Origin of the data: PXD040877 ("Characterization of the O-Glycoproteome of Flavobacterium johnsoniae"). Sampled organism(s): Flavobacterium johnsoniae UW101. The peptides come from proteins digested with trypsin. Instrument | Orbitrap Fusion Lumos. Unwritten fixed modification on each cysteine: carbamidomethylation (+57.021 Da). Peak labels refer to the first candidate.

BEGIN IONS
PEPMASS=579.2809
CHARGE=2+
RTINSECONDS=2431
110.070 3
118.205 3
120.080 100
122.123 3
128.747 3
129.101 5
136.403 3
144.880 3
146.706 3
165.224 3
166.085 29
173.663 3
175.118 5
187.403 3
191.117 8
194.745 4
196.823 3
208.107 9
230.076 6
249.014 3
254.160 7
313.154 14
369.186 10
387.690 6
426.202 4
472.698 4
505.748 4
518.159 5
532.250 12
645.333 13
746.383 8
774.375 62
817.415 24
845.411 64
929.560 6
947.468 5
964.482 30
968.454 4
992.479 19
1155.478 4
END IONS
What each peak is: 166.085: y1 +F, 313.154: y2 +F, 254.160: b2 +RP, 369.186: b3 +D, 532.250: b4 +Y, 645.333: b5 +I, 774.375: b6 +E, 387.690: b6(2+), 845.411: b7 +A, 992.479: b8 +F, 746.383: a6, 817.415: a7, 964.482: a8, 120.080: F immonium
Possible identities:
* RPDYIEAFF (99%)
PTMs: none; Theoretical neutral mass: 1156.5553 Da; Intensity explained: 79%; Bonds covered: 7 of 8; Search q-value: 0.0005; Protein match: Superoxide dismutase (Fjoh_1129, A5FKV6); Organism: Flavobacterium johnsoniae; Specificity: one end was not made by the enzyme